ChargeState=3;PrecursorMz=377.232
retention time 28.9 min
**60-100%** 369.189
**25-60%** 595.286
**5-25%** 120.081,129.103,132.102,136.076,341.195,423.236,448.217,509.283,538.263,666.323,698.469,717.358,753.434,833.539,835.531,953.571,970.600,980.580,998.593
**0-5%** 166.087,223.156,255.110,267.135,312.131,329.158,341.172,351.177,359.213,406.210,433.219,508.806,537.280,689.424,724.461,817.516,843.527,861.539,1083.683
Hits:
#1 HIRKATKYL: fairly high, 90%
Elemental formula: C52H88N16O12
Monoisotopic mass: 1128.6768 Da
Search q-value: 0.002
From protein: Large ribosomal subunit protein uL22 (RPL17, P18621)
Taxon: Homo sapiens
Measured neutral mass: 1128.674 Da
Order not fixed by the main ion series: H1-K7
Fragment matches:
132.10	y1
835.53	b7
998.59	b8
861.54	y7-H2O
689.42	b6-H2O
817.52	b7-H2O
980.58	b8-H2O
223.16	a2
970.60	a8
136.08	Imm-Y

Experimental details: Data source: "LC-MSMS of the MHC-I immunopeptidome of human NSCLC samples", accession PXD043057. Origin (species): Homo sapiens. Conditions of this sample: material: lung tumor tissue; clinical group: non-small cell lung carcinoma; extract: MHC class I immunoprecipitation (W6/32), eluted peptides. No protease digestion was performed before the peptides were measured. Instrument = orbitrap.